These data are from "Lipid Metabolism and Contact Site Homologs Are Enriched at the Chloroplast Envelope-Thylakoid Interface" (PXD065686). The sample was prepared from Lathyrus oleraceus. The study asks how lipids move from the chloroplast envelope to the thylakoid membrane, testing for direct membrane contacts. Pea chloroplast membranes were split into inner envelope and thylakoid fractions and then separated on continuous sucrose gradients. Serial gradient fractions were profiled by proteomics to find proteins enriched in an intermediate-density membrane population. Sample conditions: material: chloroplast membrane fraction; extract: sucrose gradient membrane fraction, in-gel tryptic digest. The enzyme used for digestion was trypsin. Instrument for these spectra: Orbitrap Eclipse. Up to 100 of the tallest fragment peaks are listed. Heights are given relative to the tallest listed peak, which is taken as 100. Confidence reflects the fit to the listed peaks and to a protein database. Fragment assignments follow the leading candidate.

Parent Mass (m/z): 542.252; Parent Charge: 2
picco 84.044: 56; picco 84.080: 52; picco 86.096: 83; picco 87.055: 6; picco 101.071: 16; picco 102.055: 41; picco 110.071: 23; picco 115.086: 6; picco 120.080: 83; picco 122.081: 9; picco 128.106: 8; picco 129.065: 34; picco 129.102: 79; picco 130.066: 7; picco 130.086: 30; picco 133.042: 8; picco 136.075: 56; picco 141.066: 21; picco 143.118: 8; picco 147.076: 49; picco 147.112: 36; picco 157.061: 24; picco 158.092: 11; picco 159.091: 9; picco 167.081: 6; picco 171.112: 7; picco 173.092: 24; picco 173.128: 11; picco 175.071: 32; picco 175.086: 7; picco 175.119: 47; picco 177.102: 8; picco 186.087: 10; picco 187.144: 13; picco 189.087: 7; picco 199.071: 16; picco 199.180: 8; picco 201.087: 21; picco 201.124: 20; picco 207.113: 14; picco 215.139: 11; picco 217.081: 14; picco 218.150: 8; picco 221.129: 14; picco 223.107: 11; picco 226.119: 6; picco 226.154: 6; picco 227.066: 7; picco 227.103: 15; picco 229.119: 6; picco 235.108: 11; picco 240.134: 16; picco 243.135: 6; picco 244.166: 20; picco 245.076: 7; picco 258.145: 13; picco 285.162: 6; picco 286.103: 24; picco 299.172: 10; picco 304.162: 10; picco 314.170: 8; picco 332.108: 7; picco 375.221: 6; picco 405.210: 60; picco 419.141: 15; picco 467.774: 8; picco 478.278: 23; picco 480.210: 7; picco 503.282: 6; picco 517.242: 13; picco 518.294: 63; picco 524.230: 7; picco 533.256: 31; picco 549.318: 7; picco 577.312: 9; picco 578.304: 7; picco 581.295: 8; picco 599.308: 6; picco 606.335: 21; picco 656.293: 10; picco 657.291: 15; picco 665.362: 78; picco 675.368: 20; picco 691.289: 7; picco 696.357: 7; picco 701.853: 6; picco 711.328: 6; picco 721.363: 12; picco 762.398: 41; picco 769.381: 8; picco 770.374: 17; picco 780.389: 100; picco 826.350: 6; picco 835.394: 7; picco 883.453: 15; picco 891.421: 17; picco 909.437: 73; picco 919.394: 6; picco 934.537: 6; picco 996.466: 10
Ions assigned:
mz,ion
175.119,y1+ +R
304.162,y2+ +E
405.210,y3+ +T
518.294,y4+ +L
665.362,y5+ +F
780.389,y6+ +D
909.437,y7+ +E
996.466,y8+ +S
175.071,b2+ +SS
419.141,b4+ +ED
158.092,y1-NH3+
891.421,y7-H2O+
157.061,b2-H2O+
286.103,b3-H2O+
147.076,a2+
187.144,internal-LT-CO
189.087,internal-SE-CO
199.071,internal-SE-H2O
215.139,internal-LT
217.081,internal-SE
227.066,internal-ED-H2O
245.076,internal-ED
332.108,internal-SED
84.044,imm. E-H2O
86.096,imm. L/I
102.055,imm. E
120.080,imm. F
Peptide call: SSEDFLTER
Estimated confidence: 0.99
Modifications: none; Protein match: Uncharacterized protein (KIW84_054059, A0A9D5AHT6); Species: Pisum sativum; Observed mass: 1082.489 Da; Order taken from the database: none